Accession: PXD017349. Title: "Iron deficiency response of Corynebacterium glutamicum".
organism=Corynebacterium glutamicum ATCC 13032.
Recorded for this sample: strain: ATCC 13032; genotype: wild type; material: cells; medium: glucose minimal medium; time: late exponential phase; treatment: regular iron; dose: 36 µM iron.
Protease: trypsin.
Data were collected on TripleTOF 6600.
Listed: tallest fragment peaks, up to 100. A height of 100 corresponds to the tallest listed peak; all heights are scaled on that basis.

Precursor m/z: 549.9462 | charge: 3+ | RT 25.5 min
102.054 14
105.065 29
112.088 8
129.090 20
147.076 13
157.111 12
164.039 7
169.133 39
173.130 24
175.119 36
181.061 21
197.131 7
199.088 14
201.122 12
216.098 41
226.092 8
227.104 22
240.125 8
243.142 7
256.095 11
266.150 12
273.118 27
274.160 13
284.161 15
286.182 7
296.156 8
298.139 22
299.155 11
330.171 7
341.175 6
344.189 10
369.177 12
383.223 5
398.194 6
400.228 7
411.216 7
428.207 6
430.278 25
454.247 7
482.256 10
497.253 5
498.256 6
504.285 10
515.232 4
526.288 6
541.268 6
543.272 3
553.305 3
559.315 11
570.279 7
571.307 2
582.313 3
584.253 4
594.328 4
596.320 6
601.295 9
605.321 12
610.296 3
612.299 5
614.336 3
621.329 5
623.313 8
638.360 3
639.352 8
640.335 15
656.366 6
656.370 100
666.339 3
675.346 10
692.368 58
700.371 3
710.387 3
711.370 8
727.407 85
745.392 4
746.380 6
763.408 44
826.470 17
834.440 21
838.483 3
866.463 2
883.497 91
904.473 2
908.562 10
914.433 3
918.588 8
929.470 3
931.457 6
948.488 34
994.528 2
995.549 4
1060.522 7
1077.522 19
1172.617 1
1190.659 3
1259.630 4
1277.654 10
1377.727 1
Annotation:
y1	175.12
y4	504.29
y6	692.37
y7	763.41
y8	834.44
y9	948.49
y10	1077.52
y12	1277.65
b6	571.31
y2-NH3	286.18
y3-NH3	400.23
y6-NH3	675.35
y7-H2O	745.39
y7-NH3	746.38
y9-NH3	931.46
y10-NH3	1060.52
y11-H2O	1172.62
y12-H2O	1259.63
b6-H2O	553.31
a2	147.08
internal SPV-H2O	266.15
internal SPV	284.16
internal PVSLE	526.29
E immonium	102.05
R-NH3 immonium	112.09
Matches:
1. SSPVSLENAASTSNKR, probability 0.99
Elemental formula: C66H114N22O27; Matched intensity: 27%; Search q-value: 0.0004; From protein: Phospho-2-dehydro-3-deoxyheptonate aldolase (aroG, P35170); Residues: 2-17; Species: Corynebacterium glutamicum
Apparently also in the isolation window: SQGVAPEAIAR/2 at m/z 549.80, with b2 216.10, b3 273.12, y4 430.28, y5 559.32, y6 656.37, y7 727.41, y9 883.50